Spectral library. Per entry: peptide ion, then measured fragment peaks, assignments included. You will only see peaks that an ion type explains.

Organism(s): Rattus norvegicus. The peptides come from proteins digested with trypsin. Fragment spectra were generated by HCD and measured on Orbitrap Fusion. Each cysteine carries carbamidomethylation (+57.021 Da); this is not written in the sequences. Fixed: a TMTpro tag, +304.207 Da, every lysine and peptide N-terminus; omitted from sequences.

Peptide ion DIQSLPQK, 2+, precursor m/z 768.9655
pic 226.119 intensité 31 [int(PQ)]
pic 305.214 intensité 103 [cleaved tag]
pic 420.241 intensité 468 [b_1]
pic 451.320 intensité 286 [y_1]
pic 505.331 intensité 53 [a_2]
pic 533.325 intensité 165 [b_2]
pic 579.379 intensité 50 [y_2]
pic 633.390 intensité 43 [a_3]
pic 661.384 intensité 231 [b_3]
pic 676.431 intensité 999 [y_3]
pic 720.422 intensité 62 [a_4]
pic 730.406 intensité 154 [b_4-H2O]
pic 748.416 intensité 363 [b_4]
pic 789.515 intensité 86 [y_4]
pic 833.505 intensité 122 [a_5]
pic 843.490 intensité 165 [b_5-H2O]
pic 861.500 intensité 275 [b_5]
pic 876.548 intensité 61 [y_5]
pic 1004.607 intensité 26 [y_6]
pic 1086.613 intensité 26 [b_7]
pic 1117.691 intensité 32 [y_7]
Probability correct: 0.99

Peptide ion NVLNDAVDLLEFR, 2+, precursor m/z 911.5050
pic 120.081 intensité 74 [Imm-F]
pic 158.092 intensité 93 [y_1-NH3]
pic 175.119 intensité 308 [y_1]
pic 305.161 intensité 109 [y_2-NH3]
pic 305.214 intensité 167 [cleaved tag]
pic 322.187 intensité 574 [y_2]
pic 419.257 intensité 422 [b_1]
pic 490.331 intensité 145 [a_2]
pic 518.326 intensité 268 [b_2]
pic 564.313 intensité 55 [y_4]
pic 631.409 intensité 171 [b_3]
pic 677.398 intensité 999 [y_5]
pic 745.452 intensité 62 [b_4]
pic 792.426 intensité 95 [y_6]
pic 860.479 intensité 159 [b_5]
pic 902.993 intensité 54 [parent-NH3++]
pic 931.516 intensité 127 [b_6]
pic 962.530 intensité 536 [y_8]
pic 1077.555 intensité 71 [y_9]
pic 1145.612 intensité 205 [b_8]
pic 1191.600 intensité 114 [y_10]
pic 1304.685 intensité 118 [y_11]
pic 1403.752 intensité 72 [y_12]
Probability correct: 0.99

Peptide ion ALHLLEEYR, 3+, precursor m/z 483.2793
pic 136.076 intensité 291 [Imm-Y]
pic 158.092 intensité 114 [y_1-NH3]
pic 175.119 intensité 307 [y_1]
pic 223.155 intensité 85 [int(LH-CO)]
pic 243.134 intensité 79 [int(LE)]
pic 251.150 intensité 109 [int(LH)]
pic 259.092 intensité 47 [int(EE)]
pic 305.214 intensité 84 [cleaved tag]
pic 313.701 intensité 309 [b_3++]
pic 321.156 intensité 106 [y_2-NH3]
pic 338.182 intensité 357 [y_2]
pic 348.256 intensité 113 [a_1]
pic 372.176 intensité 45 [int(LEE)]
pic 376.251 intensité 667 [b_1]
pic 461.340 intensité 122 [a_2]
pic 467.225 intensité 83 [y_3]
pic 489.335 intensité 999 [b_2]
pic 596.267 intensité 164 [y_4]
pic 598.399 intensité 55 [a_3]
pic 626.394 intensité 103 [b_3]
pic 709.351 intensité 345 [y_5]
pic 822.435 intensité 211 [y_6]
pic 959.492 intensité 50 [y_7]
Probability correct: 0.99

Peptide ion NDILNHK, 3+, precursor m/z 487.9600
pic 224.114 intensité 21 [int(NH-CO)]
pic 252.109 intensité 54 [int(NH)]
pic 294.693 intensité 220 [y_2++]
pic 305.214 intensité 158 [cleaved tag]
pic 343.201 intensité 56 [y_3-NH3++]
pic 351.714 intensité 46 [y_3++]
pic 399.743 intensité 35 [y_4-NH3++]
pic 419.257 intensité 118 [b_1]
pic 451.320 intensité 430 [y_1]
pic 534.284 intensité 999 [b_2]
pic 588.379 intensité 134 [y_2]
pic 619.373 intensité 56 [a_3]
pic 647.368 intensité 350 [b_3]
pic 685.395 intensité 41 [y_3-NH3]
pic 702.421 intensité 75 [y_3]
pic 732.457 intensité 21 [a_4]
pic 760.452 intensité 108 [b_4]
pic 815.506 intensité 19 [y_4]
pic 874.495 intensité 82 [b_5]
Probability correct: 0.99

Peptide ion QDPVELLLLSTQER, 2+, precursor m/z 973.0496
pic 158.092 intensité 32 [y_1-NH3]
pic 175.119 intensité 181 [y_1]
pic 305.214 intensité 110 [cleaved tag]
pic 326.171 intensité 60 [int(PVE)]
pic 405.278 intensité 88 [a_1]
pic 433.273 intensité 244 [b_1]
pic 439.255 intensité 63 [int(PVEL)]
pic 533.268 intensité 41 [y_4]
pic 548.300 intensité 794 [b_2]
pic 552.339 intensité 73 [int(PVELL)]
pic 620.300 intensité 96 [y_5]
pic 665.423 intensité 60 [int(PVELLL)]
pic 733.384 intensité 86 [y_6]
pic 744.421 intensité 64 [b_4]
pic 846.467 intensité 66 [y_7]
pic 873.463 intensité 144 [b_5]
pic 959.552 intensité 86 [y_8]
pic 964.044 intensité 37 [parent-H2O++]
pic 986.547 intensité 106 [b_6]
pic 1072.636 intensité 158 [y_9]
pic 1099.631 intensité 74 [b_7]
pic 1201.678 intensité 80 [y_10]
pic 1212.715 intensité 56 [b_8]
pic 1379.788 intensité 40 [y_12-H2O]
pic 1397.799 intensité 999 [y_12]
pic 1512.827 intensité 109 [y_13]
Probability correct: 0.99